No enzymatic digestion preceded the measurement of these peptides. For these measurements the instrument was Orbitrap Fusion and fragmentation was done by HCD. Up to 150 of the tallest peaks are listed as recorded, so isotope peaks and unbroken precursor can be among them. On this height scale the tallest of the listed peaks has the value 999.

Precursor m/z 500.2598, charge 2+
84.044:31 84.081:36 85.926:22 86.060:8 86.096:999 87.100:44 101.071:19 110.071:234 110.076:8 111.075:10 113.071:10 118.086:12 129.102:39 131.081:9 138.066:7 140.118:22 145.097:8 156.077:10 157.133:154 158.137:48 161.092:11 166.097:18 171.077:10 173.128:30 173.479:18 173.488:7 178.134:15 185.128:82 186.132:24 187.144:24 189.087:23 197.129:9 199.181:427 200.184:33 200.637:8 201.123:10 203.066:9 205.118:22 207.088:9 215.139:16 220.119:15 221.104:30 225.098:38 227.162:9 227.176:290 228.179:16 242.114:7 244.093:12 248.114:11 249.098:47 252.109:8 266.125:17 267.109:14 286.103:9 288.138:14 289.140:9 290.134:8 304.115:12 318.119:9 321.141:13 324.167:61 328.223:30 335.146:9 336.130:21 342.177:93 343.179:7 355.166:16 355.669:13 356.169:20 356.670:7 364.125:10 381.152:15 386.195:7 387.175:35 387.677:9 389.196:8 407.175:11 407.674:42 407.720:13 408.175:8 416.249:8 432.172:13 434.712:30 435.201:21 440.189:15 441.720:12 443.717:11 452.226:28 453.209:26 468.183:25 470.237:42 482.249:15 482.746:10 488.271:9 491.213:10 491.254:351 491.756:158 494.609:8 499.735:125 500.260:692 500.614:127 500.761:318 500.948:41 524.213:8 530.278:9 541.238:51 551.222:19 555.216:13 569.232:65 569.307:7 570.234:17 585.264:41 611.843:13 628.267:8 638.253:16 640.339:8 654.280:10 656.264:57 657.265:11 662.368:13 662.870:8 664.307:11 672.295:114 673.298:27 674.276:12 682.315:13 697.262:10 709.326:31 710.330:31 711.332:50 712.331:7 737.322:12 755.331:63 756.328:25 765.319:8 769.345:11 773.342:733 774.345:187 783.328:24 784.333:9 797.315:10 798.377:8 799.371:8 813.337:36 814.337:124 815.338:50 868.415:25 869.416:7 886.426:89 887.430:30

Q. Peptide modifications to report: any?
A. No, there is none to report.

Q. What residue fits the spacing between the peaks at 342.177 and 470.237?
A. A residue mass of 128.059, that of glutamine (Q), matches the observed gap of 128.060.

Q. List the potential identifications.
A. ILTSDQHSV (very strong)

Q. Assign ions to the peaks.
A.
- imm(Q-NH3), 84.044
- imm(L/I), 86.096
- imm(L/I) 13C, 87.100
- imm(Q), 101.071
- imm(H), 110.071
- imm(H) 13C, 111.075
- y1, 118.086
- int TS-CO, 161.092
- int TS-H2O, 171.077
- int LT-CO, 187.144
- int TS, 189.087
- int LT-H2O, 197.129
- a2, 199.181
- a2 13C, 200.184
- int SD, 203.066
- y2, 205.118
- int HS-H2O, 207.088
- int LT, 215.139
- int HS, 225.098
- b2, 227.176
- b2 13C, 228.179
- int DQ, 244.093
- int QH, 266.125
- int TSD-H2O, 286.103
- int TSD, 304.115
- y3-H2O, 324.167
- b3, 328.223
- y3, 342.177
- y3 13C, 343.179
- int DQH, 381.152
- y7^2, 387.175
- y7^2 13C, 387.677
- b7-H2O^2, 389.196
- int TSDQ, 432.172
- y8-H2O^2, 434.712
- y8-NH3^2, 435.201
- b8^2, 441.720
- y8^2, 443.717
- y4-H2O, 452.226
- y4-NH3, 453.209
- int SDQH, 468.183
- y4, 470.237
- prec-H2O^2, 491.254
- prec-H2O^2 13C, 491.756
- prec^2, 500.260
- prec^2 13C, 500.761
- b5, 530.278
- y5, 585.264
- y6-H2O, 654.280
- y6, 672.295
- y6 13C, 673.298
- y7-H2O, 755.331
- y7-H2O 13C, 756.328
- y7, 773.342
- y7 13C, 774.345
- y8-H2O, 868.415
- y8-H2O 13C, 869.416
- y8, 886.426
- y8 13C, 887.430

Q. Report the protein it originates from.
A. Diacylglycerol kinase delta (DGKD, Q16760), residues 491 to 499.

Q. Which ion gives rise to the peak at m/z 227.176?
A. Peak m/z 227.176 -> b2: the first 2 residues (IL), charge 1+.

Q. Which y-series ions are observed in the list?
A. y1, y2, y3, y4, y5, y6, y7 and y8.